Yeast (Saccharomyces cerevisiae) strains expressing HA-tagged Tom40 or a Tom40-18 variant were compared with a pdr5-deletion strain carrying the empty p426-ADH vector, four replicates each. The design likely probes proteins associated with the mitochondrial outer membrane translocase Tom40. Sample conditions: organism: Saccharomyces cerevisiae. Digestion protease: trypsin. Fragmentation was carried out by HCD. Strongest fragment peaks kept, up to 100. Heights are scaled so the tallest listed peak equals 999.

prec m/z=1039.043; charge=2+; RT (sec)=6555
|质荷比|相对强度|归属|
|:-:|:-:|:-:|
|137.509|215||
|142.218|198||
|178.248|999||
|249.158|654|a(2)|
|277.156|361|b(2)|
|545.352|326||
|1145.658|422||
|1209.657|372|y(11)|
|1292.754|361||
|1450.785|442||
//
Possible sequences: {"YIAGSAGTFGLFM(+15.99)SIGSIIR": "60%", "something else": "40%"}
Observed mass: 2076.071 Da